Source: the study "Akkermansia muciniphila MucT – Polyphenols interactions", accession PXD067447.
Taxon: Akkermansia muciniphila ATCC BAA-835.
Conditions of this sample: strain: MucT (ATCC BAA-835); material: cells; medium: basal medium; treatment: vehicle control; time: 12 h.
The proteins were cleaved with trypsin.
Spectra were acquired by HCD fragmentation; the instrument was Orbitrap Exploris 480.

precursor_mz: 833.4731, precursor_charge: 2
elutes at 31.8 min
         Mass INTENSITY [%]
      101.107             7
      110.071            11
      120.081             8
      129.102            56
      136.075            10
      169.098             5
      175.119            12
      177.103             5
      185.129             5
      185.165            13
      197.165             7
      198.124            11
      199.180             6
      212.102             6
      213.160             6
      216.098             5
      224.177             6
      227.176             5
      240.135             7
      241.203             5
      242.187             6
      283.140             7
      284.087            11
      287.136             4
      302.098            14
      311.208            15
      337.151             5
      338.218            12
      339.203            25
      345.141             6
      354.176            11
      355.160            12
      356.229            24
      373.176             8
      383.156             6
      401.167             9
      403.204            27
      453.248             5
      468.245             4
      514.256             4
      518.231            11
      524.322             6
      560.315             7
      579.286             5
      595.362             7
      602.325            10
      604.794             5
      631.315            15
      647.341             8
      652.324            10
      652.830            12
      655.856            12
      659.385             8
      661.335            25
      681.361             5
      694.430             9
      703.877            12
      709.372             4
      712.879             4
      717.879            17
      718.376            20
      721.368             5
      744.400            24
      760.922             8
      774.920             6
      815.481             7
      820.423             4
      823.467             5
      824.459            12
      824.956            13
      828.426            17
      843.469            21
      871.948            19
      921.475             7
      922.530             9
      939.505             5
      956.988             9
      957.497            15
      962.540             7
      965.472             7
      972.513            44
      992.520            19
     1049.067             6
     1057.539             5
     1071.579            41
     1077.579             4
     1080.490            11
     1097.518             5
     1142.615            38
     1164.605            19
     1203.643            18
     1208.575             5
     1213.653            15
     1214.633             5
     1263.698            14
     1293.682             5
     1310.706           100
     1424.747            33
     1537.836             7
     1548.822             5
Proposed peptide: KINPAAVEVLLDNNR (0.99)
Chemical formula: C72H124N22O23
Theoretical neutral mass: 1664.9210 Da
Mass error: +6.4 ppm
Cleavages seen: 13 of 14
From protein: Glycoside hydrolase family 31 (Amuc_1008, B2UQU9)
Location: 49-63
Protein's organism: Akkermansia muciniphila
Fragment ions: 101.107 is a1 | 169.098 is PA internal | 175.119 is y1 | 185.165 is VL-CO internal | 199.180 is LL-CO internal | 212.102 is NP internal | 213.160 is VL internal | 224.177 is b2-H2O | 227.176 is LL internal | 240.135 is PAA internal | 242.187 is b2 | 283.140 is NPA internal | 338.218 is b3-H2O | 339.203 is b3-NH3 | 354.176 is NPAA internal | 356.229 is b3 | 403.204 is y3 | 468.245 is PAAVE internal | 518.231 is y4 | 524.322 is b5 | 595.362 is b6 | 631.315 is y5 | 647.341 is y12-NH3^2+ | 655.856 is y12^2+ | 694.430 is b7 | 703.877 is y13-H2O^2+ | 712.879 is y13^2+ | 744.400 is y6 | 823.467 is b8 | 824.459 is precursor-H2O^2+ | 824.956 is precursor-NH3^2+ | 843.469 is y7 | 922.530 is b9 | 972.513 is y8 | 1071.579 is y9 | 1142.615 is y10 | 1213.653 is y11 | 1293.682 is y12-NH3 | 1310.706 is y12 | 1424.747 is y13 | 1537.836 is y14